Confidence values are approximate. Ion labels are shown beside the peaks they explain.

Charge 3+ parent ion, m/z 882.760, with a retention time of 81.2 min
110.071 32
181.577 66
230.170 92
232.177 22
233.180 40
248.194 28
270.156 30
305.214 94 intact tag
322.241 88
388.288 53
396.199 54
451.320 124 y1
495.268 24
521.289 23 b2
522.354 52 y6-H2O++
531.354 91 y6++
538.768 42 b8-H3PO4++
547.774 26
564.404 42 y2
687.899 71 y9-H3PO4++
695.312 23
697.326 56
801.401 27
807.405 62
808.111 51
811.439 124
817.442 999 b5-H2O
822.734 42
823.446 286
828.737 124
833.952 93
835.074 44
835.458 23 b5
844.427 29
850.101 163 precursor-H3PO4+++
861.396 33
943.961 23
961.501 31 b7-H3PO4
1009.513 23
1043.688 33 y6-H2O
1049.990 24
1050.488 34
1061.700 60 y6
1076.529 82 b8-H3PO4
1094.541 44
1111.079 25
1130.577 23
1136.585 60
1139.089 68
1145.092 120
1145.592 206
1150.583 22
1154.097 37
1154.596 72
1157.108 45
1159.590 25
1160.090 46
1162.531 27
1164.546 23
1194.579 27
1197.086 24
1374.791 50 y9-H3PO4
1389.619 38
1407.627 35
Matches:
* [TMTpro]-SESARGS[Phospho]DS[Phospho]EDEVLRLK[TMTpro]: leaning, 80%
* [TMTpro]-SES[Phospho]ARGSDS[Phospho]EDEVLRLK[TMTpro]: doubtful, 10%
Protein match: RNA polymerase-associated protein LEO1 (Leo1, Q5XJE5); Residues: 272-288; Taxon: Mus musculus; Neutral mass: 2645.258 Da

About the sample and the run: The sample derives from Mus musculus. The protease here was trypsin. MS instrument: Orbitrap Eclipse | fragmentation: HCD.